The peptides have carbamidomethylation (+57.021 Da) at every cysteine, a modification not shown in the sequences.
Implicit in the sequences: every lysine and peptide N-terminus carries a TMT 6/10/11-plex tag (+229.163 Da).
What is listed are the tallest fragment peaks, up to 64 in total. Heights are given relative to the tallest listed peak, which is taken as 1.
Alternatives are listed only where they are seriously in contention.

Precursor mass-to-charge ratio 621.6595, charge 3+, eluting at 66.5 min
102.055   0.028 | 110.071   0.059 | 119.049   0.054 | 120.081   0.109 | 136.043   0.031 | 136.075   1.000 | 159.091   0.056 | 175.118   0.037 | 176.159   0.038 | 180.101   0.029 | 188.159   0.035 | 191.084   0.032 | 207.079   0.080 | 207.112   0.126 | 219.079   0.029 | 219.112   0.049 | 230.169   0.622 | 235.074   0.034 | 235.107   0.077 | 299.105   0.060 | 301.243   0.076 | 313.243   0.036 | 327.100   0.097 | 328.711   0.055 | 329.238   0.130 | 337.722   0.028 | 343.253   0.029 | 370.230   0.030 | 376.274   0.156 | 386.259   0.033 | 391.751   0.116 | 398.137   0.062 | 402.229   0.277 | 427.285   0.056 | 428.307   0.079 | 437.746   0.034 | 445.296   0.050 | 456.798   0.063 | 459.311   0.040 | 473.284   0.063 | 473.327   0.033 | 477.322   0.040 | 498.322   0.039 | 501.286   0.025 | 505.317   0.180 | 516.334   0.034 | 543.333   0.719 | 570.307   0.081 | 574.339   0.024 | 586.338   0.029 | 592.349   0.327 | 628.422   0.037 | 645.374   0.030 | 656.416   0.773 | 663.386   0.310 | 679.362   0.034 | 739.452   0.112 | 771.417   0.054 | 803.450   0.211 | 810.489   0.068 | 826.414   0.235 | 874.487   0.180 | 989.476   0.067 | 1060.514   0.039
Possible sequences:
  VVDLM[Oxidation]AYM[Dioxidation]ASKE 0.90
Calculated monoisotopic mass: 1861.9571 Da; Precursor mass error: -0.2 ppm; Explained intensity: 78%; Neutral mass: 1861.957 Da
Ions assigned: y2 505.317 | y3 592.349 | y4 663.386 | y5 826.414 | y6 989.476 | y7 1060.514 | b1 329.238 | b2 428.307 | b3 543.333 | b4 656.416 | b5 803.450 | b6 874.487 | y3-H2O 574.339 | y4-H2O 645.374 | b5-CH4SO 739.452 | b6-CH4SO 810.489 | a1 301.243 | a4 628.422 | internal M[Oxidation]A-CO 191.084 | internal M[Dioxidation]A-CO 207.079 | internal AY-CO 207.112 | internal M[Oxidation]A 219.079 | internal M[Dioxidation]A 235.074 | internal AY 235.107 | internal YM[Dioxidation]-CO 299.105 | internal YM[Dioxidation] 327.100 | internal AYM[Dioxidation] 398.137 | internal SK-H2O 427.285 | internal SK 445.296 | internal ASK-H2O 498.322 | internal ASK 516.334 | internal M[Dioxidation]ASK 679.362 | imm(E) 102.055 | imm(Y) 136.075 | whole tag 230.169

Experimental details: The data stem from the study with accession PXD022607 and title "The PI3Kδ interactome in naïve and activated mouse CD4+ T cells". Sample: Mus musculus. Recorded for this sample: material: CD4+ T cell blasts; extract: streptavidin affinity purification; mixed: p110δ-AviTag vs control pull-down, unstimulated vs TCR-stimulated. Digestion protease: trypsin. For these measurements the instrument was Q Exactive Plus and fragmentation was done by HCD.